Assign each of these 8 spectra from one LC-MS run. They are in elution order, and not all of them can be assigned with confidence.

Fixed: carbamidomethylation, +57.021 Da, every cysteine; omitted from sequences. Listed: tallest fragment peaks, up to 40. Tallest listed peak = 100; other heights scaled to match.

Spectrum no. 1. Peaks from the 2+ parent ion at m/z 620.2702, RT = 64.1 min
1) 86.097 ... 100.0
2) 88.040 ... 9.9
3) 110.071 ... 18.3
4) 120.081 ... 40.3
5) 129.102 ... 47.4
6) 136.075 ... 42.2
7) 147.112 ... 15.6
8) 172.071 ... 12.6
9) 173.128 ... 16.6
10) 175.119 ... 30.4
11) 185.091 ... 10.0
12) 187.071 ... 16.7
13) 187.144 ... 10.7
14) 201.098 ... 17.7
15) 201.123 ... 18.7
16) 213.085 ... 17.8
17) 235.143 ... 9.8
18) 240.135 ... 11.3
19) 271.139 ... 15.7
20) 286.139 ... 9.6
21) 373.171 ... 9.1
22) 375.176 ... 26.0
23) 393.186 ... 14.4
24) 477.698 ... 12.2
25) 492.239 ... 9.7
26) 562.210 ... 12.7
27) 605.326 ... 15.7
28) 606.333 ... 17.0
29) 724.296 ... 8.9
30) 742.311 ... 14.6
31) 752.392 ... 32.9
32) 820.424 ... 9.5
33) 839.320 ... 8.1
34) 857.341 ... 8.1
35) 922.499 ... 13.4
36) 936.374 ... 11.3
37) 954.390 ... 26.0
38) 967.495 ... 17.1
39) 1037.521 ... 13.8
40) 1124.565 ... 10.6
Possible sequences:
- ADVPDSFDW[Dioxidation]R, 90%
Matched intensity: 33%; Protein: Uncharacterized protein (100119862, A0A7M7GAV4)
Assignments:
1) 86.097 ... 100.0 = n/a
2) 88.040 ... 9.9 = immonium D
3) 110.071 ... 18.3 = n/a
4) 120.081 ... 40.3 = immonium F
5) 129.102 ... 47.4 = n/a
6) 136.075 ... 42.2 = n/a
7) 147.112 ... 15.6 = n/a
8) 172.071 ... 12.6 = n/a
9) 173.128 ... 16.6 = n/a
10) 175.119 ... 30.4 = y(1)
11) 185.091 ... 10.0 = n/a
12) 187.071 ... 16.7 = b(2)
13) 187.144 ... 10.7 = n/a
14) 201.098 ... 17.7 = n/a
15) 201.123 ... 18.7 = n/a
16) 213.085 ... 17.8 = n/a
17) 235.143 ... 9.8 = n/a
18) 240.135 ... 11.3 = n/a
19) 271.139 ... 15.7 = n/a
20) 286.139 ... 9.6 = b(3)
21) 373.171 ... 9.1 = n/a
22) 375.176 ... 26.0 = y(2)-18
23) 393.186 ... 14.4 = y(2)
24) 477.698 ... 12.2 = y(7)^2+
25) 492.239 ... 9.7 = n/a
26) 562.210 ... 12.7 = internal PDSFD
27) 605.326 ... 15.7 = n/a
28) 606.333 ... 17.0 = n/a
29) 724.296 ... 8.9 = y(5)-18
30) 742.311 ... 14.6 = y(5)
31) 752.392 ... 32.9 = n/a
32) 820.424 ... 9.5 = n/a
33) 839.320 ... 8.1 = y(6)-18
34) 857.341 ... 8.1 = y(6)
35) 922.499 ... 13.4 = n/a
36) 936.374 ... 11.3 = y(7)-18
37) 954.390 ... 26.0 = y(7)
38) 967.495 ... 17.1 = n/a
39) 1037.521 ... 13.8 = n/a
40) 1124.565 ... 10.6 = n/a

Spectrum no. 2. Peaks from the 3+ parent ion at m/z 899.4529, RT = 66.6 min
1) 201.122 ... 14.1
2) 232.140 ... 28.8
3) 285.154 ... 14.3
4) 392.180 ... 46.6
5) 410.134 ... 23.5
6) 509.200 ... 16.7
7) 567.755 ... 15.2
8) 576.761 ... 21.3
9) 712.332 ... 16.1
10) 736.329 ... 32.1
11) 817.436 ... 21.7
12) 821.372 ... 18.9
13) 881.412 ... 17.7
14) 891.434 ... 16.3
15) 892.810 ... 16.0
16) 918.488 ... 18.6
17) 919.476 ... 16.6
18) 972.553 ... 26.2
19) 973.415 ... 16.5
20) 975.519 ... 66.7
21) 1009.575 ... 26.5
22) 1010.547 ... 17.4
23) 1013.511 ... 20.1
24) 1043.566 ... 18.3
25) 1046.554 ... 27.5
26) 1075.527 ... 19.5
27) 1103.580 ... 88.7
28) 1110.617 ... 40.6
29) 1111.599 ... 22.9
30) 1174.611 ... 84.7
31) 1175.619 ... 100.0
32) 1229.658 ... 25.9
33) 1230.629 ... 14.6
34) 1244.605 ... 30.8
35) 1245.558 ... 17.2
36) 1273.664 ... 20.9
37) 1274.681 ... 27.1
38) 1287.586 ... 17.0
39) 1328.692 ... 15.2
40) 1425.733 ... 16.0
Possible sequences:
- AAAHM[Oxidation]SHVFTTVSDITGLEAEHLLK isolated at M+2, 60%
- other, 40%
Assignments:
1) 201.122 ... 14.1 = n/a
2) 232.140 ... 28.8 = n/a
3) 285.154 ... 14.3 = n/a
4) 392.180 ... 46.6 = n/a
5) 410.134 ... 23.5 = n/a
6) 509.200 ... 16.7 = n/a
7) 567.755 ... 15.2 = n/a
8) 576.761 ... 21.3 = b(11)-18^2+
9) 712.332 ... 16.1 = n/a
10) 736.329 ... 32.1 = b(14)^2+
11) 817.436 ... 21.7 = n/a
12) 821.372 ... 18.9 = b(8)
13) 881.412 ... 17.7 = n/a
14) 891.434 ... 16.3 = n/a
15) 892.810 ... 16.0 = n/a
16) 918.488 ... 18.6 = n/a
17) 919.476 ... 16.6 = n/a
18) 972.553 ... 26.2 = n/a
19) 973.415 ... 16.5 = n/a
20) 975.519 ... 66.7 = n/a
21) 1009.575 ... 26.5 = y(9)
22) 1010.547 ... 17.4 = n/a
23) 1013.511 ... 20.1 = n/a
24) 1043.566 ... 18.3 = n/a
25) 1046.554 ... 27.5 = y(19)-18^2+
26) 1075.527 ... 19.5 = n/a
27) 1103.580 ... 88.7 = n/a
28) 1110.617 ... 40.6 = y(10)
29) 1111.599 ... 22.9 = n/a
30) 1174.611 ... 84.7 = n/a
31) 1175.619 ... 100.0 = n/a
32) 1229.658 ... 25.9 = n/a
33) 1230.629 ... 14.6 = n/a
34) 1244.605 ... 30.8 = n/a
35) 1245.558 ... 17.2 = n/a
36) 1273.664 ... 20.9 = n/a
37) 1274.681 ... 27.1 = n/a
38) 1287.586 ... 17.0 = n/a
39) 1328.692 ... 15.2 = n/a
40) 1425.733 ... 16.0 = y(13)

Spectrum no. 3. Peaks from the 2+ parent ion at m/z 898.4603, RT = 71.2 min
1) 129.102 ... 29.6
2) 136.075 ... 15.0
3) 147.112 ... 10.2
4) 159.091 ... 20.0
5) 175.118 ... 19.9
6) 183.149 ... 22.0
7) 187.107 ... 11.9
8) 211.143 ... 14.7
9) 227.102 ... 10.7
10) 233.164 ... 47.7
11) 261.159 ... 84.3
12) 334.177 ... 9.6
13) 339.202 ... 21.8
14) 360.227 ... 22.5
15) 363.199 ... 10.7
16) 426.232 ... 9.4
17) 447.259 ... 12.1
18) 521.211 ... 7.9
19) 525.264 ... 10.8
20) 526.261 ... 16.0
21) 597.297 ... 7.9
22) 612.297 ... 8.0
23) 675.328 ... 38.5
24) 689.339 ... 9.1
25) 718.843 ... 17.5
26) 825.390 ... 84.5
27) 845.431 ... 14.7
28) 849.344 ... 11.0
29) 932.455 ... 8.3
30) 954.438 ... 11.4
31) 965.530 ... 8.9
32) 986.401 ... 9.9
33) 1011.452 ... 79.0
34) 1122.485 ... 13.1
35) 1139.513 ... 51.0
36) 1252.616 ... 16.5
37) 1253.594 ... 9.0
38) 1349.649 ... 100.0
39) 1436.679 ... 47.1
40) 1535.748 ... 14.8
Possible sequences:
- IFVSPIQGEPMAYTSR, 99%
Matched intensity: 83%; Protein: Uncharacterized protein (100118565, A0A7M6UW47); Specificity: one end was not made by the enzyme
Assignments:
1) 129.102 ... 29.6 = n/a
2) 136.075 ... 15.0 = immonium Y
3) 147.112 ... 10.2 = n/a
4) 159.091 ... 20.0 = n/a
5) 175.118 ... 19.9 = y(1)
6) 183.149 ... 22.0 = internal PI-28
7) 187.107 ... 11.9 = internal VS
8) 211.143 ... 14.7 = internal PI
9) 227.102 ... 10.7 = internal EP
10) 233.164 ... 47.7 = a(2)
11) 261.159 ... 84.3 = b(2)
12) 334.177 ... 9.6 = internal FVS
13) 339.202 ... 21.8 = internal PIQ
14) 360.227 ... 22.5 = b(3)
15) 363.199 ... 10.7 = y(3)
16) 426.232 ... 9.4 = internal SPIQ
17) 447.259 ... 12.1 = b(4)
18) 521.211 ... 7.9 = n/a
19) 525.264 ... 10.8 = internal PIQGE
20) 526.261 ... 16.0 = y(4)
21) 597.297 ... 7.9 = y(5)
22) 612.297 ... 8.0 = n/a
23) 675.328 ... 38.5 = y(12)^2+
24) 689.339 ... 9.1 = n/a
25) 718.843 ... 17.5 = y(13)^2+
26) 825.390 ... 84.5 = y(7)
27) 845.431 ... 14.7 = n/a
28) 849.344 ... 11.0 = n/a
29) 932.455 ... 8.3 = n/a
30) 954.438 ... 11.4 = y(8)
31) 965.530 ... 8.9 = n/a
32) 986.401 ... 9.9 = n/a
33) 1011.452 ... 79.0 = y(9)
34) 1122.485 ... 13.1 = y(10)-17
35) 1139.513 ... 51.0 = y(10)
36) 1252.616 ... 16.5 = n/a
37) 1253.594 ... 9.0 = n/a
38) 1349.649 ... 100.0 = y(12)
39) 1436.679 ... 47.1 = y(13)
40) 1535.748 ... 14.8 = y(14)

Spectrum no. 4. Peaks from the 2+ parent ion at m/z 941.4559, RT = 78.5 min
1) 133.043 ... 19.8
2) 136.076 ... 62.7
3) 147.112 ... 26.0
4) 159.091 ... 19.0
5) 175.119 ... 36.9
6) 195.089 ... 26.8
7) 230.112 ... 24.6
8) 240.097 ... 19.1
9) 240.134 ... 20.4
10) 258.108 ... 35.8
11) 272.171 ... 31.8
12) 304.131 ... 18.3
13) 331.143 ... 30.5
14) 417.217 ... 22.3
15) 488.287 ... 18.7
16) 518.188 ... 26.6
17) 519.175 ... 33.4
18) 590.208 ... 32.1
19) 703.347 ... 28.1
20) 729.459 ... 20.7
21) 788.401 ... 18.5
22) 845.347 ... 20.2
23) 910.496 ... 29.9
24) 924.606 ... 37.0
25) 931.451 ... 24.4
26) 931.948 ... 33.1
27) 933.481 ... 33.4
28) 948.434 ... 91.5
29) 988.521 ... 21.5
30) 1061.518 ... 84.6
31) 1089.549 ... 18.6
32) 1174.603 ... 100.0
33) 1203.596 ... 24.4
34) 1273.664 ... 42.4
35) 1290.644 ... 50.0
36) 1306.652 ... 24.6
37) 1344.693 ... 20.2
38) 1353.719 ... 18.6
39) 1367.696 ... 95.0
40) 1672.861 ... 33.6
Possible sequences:
- QEYDAVLICTGATWPR isolated at M+2, 99%
Matched intensity: 55%
Assignments:
1) 133.043 ... 19.8 = immonium C(cam)
2) 136.076 ... 62.7 = immonium Y
3) 147.112 ... 26.0 = n/a
4) 159.091 ... 19.0 = immonium W
5) 175.119 ... 36.9 = y(1)
6) 195.089 ... 26.8 = n/a
7) 230.112 ... 24.6 = a(2)
8) 240.097 ... 19.1 = b(2)-18
9) 240.134 ... 20.4 = n/a
10) 258.108 ... 35.8 = b(2)
11) 272.171 ... 31.8 = y(2)
12) 304.131 ... 18.3 = n/a
13) 331.143 ... 30.5 = n/a
14) 417.217 ... 22.3 = n/a
15) 488.287 ... 18.7 = n/a
16) 518.188 ... 26.6 = b(4)-18
17) 519.175 ... 33.4 = b(4)-17
18) 590.208 ... 32.1 = b(5)-17
19) 703.347 ... 28.1 = n/a
20) 729.459 ... 20.7 = n/a
21) 788.401 ... 18.5 = y(7)
22) 845.347 ... 20.2 = n/a
23) 910.496 ... 29.9 = n/a
24) 924.606 ... 37.0 = n/a
25) 931.451 ... 24.4 = precursor-18^2+
26) 931.948 ... 33.1 = precursor-17^2+
27) 933.481 ... 33.4 = n/a
28) 948.434 ... 91.5 = y(8)
29) 988.521 ... 21.5 = n/a
30) 1061.518 ... 84.6 = y(9)
31) 1089.549 ... 18.6 = n/a
32) 1174.603 ... 100.0 = y(10)
33) 1203.596 ... 24.4 = n/a
34) 1273.664 ... 42.4 = y(11)
35) 1290.644 ... 50.0 = n/a
36) 1306.652 ... 24.6 = n/a
37) 1344.693 ... 20.2 = y(12)
38) 1353.719 ... 18.6 = n/a
39) 1367.696 ... 95.0 = n/a
40) 1672.861 ... 33.6 = n/a

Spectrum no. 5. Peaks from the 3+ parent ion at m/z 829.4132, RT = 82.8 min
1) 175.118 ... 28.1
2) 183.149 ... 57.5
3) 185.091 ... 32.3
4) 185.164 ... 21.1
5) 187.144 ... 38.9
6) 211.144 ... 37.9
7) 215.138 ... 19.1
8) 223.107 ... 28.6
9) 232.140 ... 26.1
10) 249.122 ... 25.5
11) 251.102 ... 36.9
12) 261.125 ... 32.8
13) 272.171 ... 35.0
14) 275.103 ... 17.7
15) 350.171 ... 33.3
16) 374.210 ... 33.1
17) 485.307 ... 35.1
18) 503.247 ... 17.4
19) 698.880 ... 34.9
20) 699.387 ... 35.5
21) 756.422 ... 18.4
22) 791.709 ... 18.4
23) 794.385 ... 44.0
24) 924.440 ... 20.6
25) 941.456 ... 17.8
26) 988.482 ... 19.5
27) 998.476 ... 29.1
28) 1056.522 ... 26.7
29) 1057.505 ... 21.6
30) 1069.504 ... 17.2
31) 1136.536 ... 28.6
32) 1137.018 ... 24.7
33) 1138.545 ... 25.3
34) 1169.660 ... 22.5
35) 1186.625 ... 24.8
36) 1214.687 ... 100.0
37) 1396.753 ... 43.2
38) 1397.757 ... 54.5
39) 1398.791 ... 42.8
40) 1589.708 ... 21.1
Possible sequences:
- SYVMMAVSSMPITETVAHIYPR isolated at M+3, 90%
Matched intensity: 28%; Protein: Protein transport protein Sec24C (100116665, A0A7M7H476)
Assignments:
1) 175.118 ... 28.1 = y(1)
2) 183.149 ... 57.5 = n/a
3) 185.091 ... 32.3 = n/a
4) 185.164 ... 21.1 = n/a
5) 187.144 ... 38.9 = n/a
6) 211.144 ... 37.9 = n/a
7) 215.138 ... 19.1 = n/a
8) 223.107 ... 28.6 = a(2)
9) 232.140 ... 26.1 = n/a
10) 249.122 ... 25.5 = n/a
11) 251.102 ... 36.9 = b(2)
12) 261.125 ... 32.8 = n/a
13) 272.171 ... 35.0 = y(2)
14) 275.103 ... 17.7 = n/a
15) 350.171 ... 33.3 = b(3)
16) 374.210 ... 33.1 = n/a
17) 485.307 ... 35.1 = n/a
18) 503.247 ... 17.4 = n/a
19) 698.880 ... 34.9 = y(12)^2+
20) 699.387 ... 35.5 = y(12)^2+ M+1
21) 756.422 ... 18.4 = n/a
22) 791.709 ... 18.4 = n/a
23) 794.385 ... 44.0 = n/a
24) 924.440 ... 20.6 = n/a
25) 941.456 ... 17.8 = n/a
26) 988.482 ... 19.5 = n/a
27) 998.476 ... 29.1 = n/a
28) 1056.522 ... 26.7 = n/a
29) 1057.505 ... 21.6 = n/a
30) 1069.504 ... 17.2 = n/a
31) 1136.536 ... 28.6 = n/a
32) 1137.018 ... 24.7 = n/a
33) 1138.545 ... 25.3 = n/a
34) 1169.660 ... 22.5 = n/a
35) 1186.625 ... 24.8 = y(10)
36) 1214.687 ... 100.0 = n/a
37) 1396.753 ... 43.2 = y(12)
38) 1397.757 ... 54.5 = y(12) M+1
39) 1398.791 ... 42.8 = n/a
40) 1589.708 ... 21.1 = n/a

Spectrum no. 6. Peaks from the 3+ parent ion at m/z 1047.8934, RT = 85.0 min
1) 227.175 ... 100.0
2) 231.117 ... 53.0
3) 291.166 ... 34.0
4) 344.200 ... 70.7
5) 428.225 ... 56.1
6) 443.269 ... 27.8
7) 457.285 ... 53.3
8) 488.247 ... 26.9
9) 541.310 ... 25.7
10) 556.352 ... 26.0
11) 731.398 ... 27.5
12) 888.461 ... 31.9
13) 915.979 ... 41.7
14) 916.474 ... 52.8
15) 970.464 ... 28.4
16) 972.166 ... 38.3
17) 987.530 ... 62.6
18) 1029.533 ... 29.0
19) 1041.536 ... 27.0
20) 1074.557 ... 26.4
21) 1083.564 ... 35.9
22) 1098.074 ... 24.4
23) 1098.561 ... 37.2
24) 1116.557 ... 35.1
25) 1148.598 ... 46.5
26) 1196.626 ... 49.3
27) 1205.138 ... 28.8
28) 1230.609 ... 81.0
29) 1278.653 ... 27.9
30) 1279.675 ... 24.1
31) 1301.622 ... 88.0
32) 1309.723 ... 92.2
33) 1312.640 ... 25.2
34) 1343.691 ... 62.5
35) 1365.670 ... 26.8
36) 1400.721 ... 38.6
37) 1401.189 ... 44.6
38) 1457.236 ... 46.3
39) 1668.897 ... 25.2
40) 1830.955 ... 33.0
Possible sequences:
- LILDEFITHNLPFDKINEGFELLHSGK isolated at M+2, 99%
Matched intensity: 63%; Protein: S-(hydroxymethyl)glutathione dehydrogenase (100118368, A0A7M7H841)
Assignments:
1) 227.175 ... 100.0 = b(2)
2) 231.117 ... 53.0 = n/a
3) 291.166 ... 34.0 = y(3)
4) 344.200 ... 70.7 = n/a
5) 428.225 ... 56.1 = y(4)
6) 443.269 ... 27.8 = n/a
7) 457.285 ... 53.3 = n/a
8) 488.247 ... 26.9 = internal PFDK
9) 541.310 ... 25.7 = y(5)
10) 556.352 ... 26.0 = n/a
11) 731.398 ... 27.5 = b(6)
12) 888.461 ... 31.9 = n/a
13) 915.979 ... 41.7 = y(16)^2+
14) 916.474 ... 52.8 = y(16)^2+ M+1
15) 970.464 ... 28.4 = n/a
16) 972.166 ... 38.3 = n/a
17) 987.530 ... 62.6 = y(9)
18) 1029.533 ... 29.0 = y(18)^2+
19) 1041.536 ... 27.0 = precursor-17^3+
20) 1074.557 ... 26.4 = n/a
21) 1083.564 ... 35.9 = n/a
22) 1098.074 ... 24.4 = y(19)^2+
23) 1098.561 ... 37.2 = y(10)-18
24) 1116.557 ... 35.1 = y(10)
25) 1148.598 ... 46.5 = y(20)^2+
26) 1196.626 ... 49.3 = b(10)
27) 1205.138 ... 28.8 = y(21)^2+
28) 1230.609 ... 81.0 = y(11)
29) 1278.653 ... 27.9 = y(22)^2+
30) 1279.675 ... 24.1 = n/a
31) 1301.622 ... 88.0 = n/a
32) 1309.723 ... 92.2 = b(11)
33) 1312.640 ... 25.2 = n/a
34) 1343.691 ... 62.5 = y(12)
35) 1365.670 ... 26.8 = n/a
36) 1400.721 ... 38.6 = y(24)^2+
37) 1401.189 ... 44.6 = n/a
38) 1457.236 ... 46.3 = y(25)^2+
39) 1668.897 ... 25.2 = n/a
40) 1830.955 ... 33.0 = y(16)

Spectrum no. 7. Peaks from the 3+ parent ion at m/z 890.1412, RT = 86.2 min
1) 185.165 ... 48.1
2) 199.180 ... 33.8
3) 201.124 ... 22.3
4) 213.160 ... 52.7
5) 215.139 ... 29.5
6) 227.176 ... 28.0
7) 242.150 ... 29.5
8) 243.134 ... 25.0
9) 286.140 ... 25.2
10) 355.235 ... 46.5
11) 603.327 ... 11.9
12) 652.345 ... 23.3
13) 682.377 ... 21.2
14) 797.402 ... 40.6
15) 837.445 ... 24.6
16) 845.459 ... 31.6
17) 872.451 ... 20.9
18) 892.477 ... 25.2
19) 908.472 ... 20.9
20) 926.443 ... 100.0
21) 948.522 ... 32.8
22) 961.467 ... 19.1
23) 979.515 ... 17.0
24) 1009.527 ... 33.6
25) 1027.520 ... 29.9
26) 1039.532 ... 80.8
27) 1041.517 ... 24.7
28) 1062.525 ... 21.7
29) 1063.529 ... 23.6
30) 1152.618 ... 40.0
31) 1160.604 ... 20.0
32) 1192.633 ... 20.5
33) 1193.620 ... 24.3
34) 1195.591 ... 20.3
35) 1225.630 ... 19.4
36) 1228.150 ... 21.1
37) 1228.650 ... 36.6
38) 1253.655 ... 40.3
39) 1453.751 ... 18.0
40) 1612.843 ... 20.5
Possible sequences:
- ILQVGSAIQNQDFTLIEDYTTGLK isolated at M+1, 85%
- other, 15%
Matched intensity: 37%; Protein: Dihydropyrimidine dehydrogenase [NADP(+)] (100121034, A0A7M7G545)
Assignments:
1) 185.165 ... 48.1 = n/a
2) 199.180 ... 33.8 = a(2)
3) 201.124 ... 22.3 = y(4)-17^2+
4) 213.160 ... 52.7 = n/a
5) 215.139 ... 29.5 = n/a
6) 227.176 ... 28.0 = b(2)
7) 242.150 ... 29.5 = n/a
8) 243.134 ... 25.0 = n/a
9) 286.140 ... 25.2 = n/a
10) 355.235 ... 46.5 = b(3)
11) 603.327 ... 11.9 = n/a
12) 652.345 ... 23.3 = n/a
13) 682.377 ... 21.2 = y(6)
14) 797.402 ... 40.6 = y(7)
15) 837.445 ... 24.6 = n/a
16) 845.459 ... 31.6 = n/a
17) 872.451 ... 20.9 = n/a
18) 892.477 ... 25.2 = n/a
19) 908.472 ... 20.9 = n/a
20) 926.443 ... 100.0 = y(8)
21) 948.522 ... 32.8 = n/a
22) 961.467 ... 19.1 = n/a
23) 979.515 ... 17.0 = n/a
24) 1009.527 ... 33.6 = n/a
25) 1027.520 ... 29.9 = n/a
26) 1039.532 ... 80.8 = y(9)
27) 1041.517 ... 24.7 = n/a
28) 1062.525 ... 21.7 = n/a
29) 1063.529 ... 23.6 = n/a
30) 1152.618 ... 40.0 = b(11)
31) 1160.604 ... 20.0 = n/a
32) 1192.633 ... 20.5 = n/a
33) 1193.620 ... 24.3 = n/a
34) 1195.591 ... 20.3 = n/a
35) 1225.630 ... 19.4 = n/a
36) 1228.150 ... 21.1 = n/a
37) 1228.650 ... 36.6 = n/a
38) 1253.655 ... 40.3 = y(11)
39) 1453.751 ... 18.0 = n/a
40) 1612.843 ... 20.5 = n/a

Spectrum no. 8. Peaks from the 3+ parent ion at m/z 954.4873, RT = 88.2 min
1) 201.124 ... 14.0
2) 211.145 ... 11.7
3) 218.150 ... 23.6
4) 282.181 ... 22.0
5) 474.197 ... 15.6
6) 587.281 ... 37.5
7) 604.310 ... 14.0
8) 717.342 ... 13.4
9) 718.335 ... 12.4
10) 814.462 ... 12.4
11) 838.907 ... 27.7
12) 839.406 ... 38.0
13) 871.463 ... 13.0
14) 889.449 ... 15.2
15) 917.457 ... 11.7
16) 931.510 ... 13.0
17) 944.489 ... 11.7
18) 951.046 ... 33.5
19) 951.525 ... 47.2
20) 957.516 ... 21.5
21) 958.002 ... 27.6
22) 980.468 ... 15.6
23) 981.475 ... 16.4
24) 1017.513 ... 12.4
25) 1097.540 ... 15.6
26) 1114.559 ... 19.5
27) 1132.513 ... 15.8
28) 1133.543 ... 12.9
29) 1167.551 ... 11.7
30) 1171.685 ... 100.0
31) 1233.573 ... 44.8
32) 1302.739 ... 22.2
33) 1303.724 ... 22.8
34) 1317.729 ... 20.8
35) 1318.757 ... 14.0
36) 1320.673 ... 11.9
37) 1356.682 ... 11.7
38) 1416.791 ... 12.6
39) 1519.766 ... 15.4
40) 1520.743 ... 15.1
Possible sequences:
- KQDIGDILQQIM[Oxidation]NITDQSLDEAQAR isolated at M+2, 55%
- other, 45%
Assignments:
1) 201.124 ... 14.0 = n/a
2) 211.145 ... 11.7 = n/a
3) 218.150 ... 23.6 = n/a
4) 282.181 ... 22.0 = n/a
5) 474.197 ... 15.6 = n/a
6) 587.281 ... 37.5 = n/a
7) 604.310 ... 14.0 = n/a
8) 717.342 ... 13.4 = n/a
9) 718.335 ... 12.4 = n/a
10) 814.462 ... 12.4 = n/a
11) 838.907 ... 27.7 = n/a
12) 839.406 ... 38.0 = n/a
13) 871.463 ... 13.0 = n/a
14) 889.449 ... 15.2 = y(8)
15) 917.457 ... 11.7 = n/a
16) 931.510 ... 13.0 = n/a
17) 944.489 ... 11.7 = n/a
18) 951.046 ... 33.5 = n/a
19) 951.525 ... 47.2 = n/a
20) 957.516 ... 21.5 = n/a
21) 958.002 ... 27.6 = n/a
22) 980.468 ... 15.6 = y(17)-17^2+
23) 981.475 ... 16.4 = n/a
24) 1017.513 ... 12.4 = y(9)
25) 1097.540 ... 15.6 = n/a
26) 1114.559 ... 19.5 = n/a
27) 1132.513 ... 15.8 = y(10)
28) 1133.543 ... 12.9 = n/a
29) 1167.551 ... 11.7 = n/a
30) 1171.685 ... 100.0 = n/a
31) 1233.573 ... 44.8 = y(11)
32) 1302.739 ... 22.2 = n/a
33) 1303.724 ... 22.8 = n/a
34) 1317.729 ... 20.8 = n/a
35) 1318.757 ... 14.0 = n/a
36) 1320.673 ... 11.9 = n/a
37) 1356.682 ... 11.7 = n/a
38) 1416.791 ... 12.6 = n/a
39) 1519.766 ... 15.4 = n/a
40) 1520.743 ... 15.1 = n/a

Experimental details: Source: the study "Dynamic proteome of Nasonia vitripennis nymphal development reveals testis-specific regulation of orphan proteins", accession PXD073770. The origin of the sample is Nasonia vitripennis. Proteolysis was carried out with trypsin. MS/MS acquired on Q Exactive HF.